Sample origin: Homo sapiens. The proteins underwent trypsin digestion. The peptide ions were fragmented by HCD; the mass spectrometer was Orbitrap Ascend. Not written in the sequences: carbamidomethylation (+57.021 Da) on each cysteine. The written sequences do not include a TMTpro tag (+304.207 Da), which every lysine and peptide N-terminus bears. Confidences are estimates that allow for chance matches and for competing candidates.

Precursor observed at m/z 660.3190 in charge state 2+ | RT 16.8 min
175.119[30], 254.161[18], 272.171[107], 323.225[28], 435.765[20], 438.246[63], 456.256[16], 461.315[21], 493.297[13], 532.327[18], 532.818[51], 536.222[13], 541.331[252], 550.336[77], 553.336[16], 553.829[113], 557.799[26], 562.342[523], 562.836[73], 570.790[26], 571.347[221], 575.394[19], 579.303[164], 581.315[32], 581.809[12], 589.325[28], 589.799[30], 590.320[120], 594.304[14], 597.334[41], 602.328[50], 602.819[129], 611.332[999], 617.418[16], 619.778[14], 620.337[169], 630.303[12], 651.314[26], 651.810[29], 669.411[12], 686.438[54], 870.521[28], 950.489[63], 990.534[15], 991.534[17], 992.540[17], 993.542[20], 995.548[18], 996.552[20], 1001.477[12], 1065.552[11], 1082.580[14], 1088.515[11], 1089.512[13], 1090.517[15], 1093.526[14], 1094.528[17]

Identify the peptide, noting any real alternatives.
RRS[Phospho]PS[Phospho]PR
Certainty: high

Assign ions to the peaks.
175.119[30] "y1", 254.161[18] "y2-H2O", 272.171[107] "y2", 323.225[28] "none", 435.765[20] "none", 438.246[63] "y4-H3PO4", 456.256[16] "none", 461.315[21] "b1", 493.297[13] "none", 532.327[18] "none", 532.818[51] "none", 536.222[13] "y4", 541.331[252] "none", 550.336[77] "none", 553.336[16] "none", 553.829[113] "none", 557.799[26] "none", 562.342[523] "none", 562.836[73] "none", 570.790[26] "none", 571.347[221] "none", 575.394[19] "none", 579.303[164] "none", 581.315[32] "none", 581.809[12] "none", 589.325[28] "none", 589.799[30] "none", 590.320[120] "none", 594.304[14] "none", 597.334[41] "none", 602.328[50] "none", 602.819[129] "none", 611.332[999] "precursor-H3PO4++", 617.418[16] "b2", 619.778[14] "none", 620.337[169] "none", 630.303[12] "none", 651.314[26] "precursor-H2O++", 651.810[29] "precursor-NH3++", 669.411[12] "none", 686.438[54] "b3-H3PO4", 870.521[28] "none", 950.489[63] "b5-H3PO4", 990.534[15] "none", 991.534[17] "none", 992.540[17] "none", 993.542[20] "none", 995.548[18] "none", 996.552[20] "none", 1001.477[12] "none", 1065.552[11] "none", 1082.580[14] "none", 1088.515[11] "none", 1089.512[13] "none", 1090.517[15] "none", 1093.526[14] "none", 1094.528[17] "none"

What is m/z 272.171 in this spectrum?
m/z 272.171 corresponds to y2, i.e. the last 2 residues (PR), charge 1+.

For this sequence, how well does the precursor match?
theoretical_mz=660.3189; error=+0.1 ppm.

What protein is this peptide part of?
Thyroid hormone receptor-associated protein 3 (THRAP3, Q9Y2W1), residues 132 to 138 (other genes whose proteins hold it: 3).

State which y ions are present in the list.
y1, y2 and y4.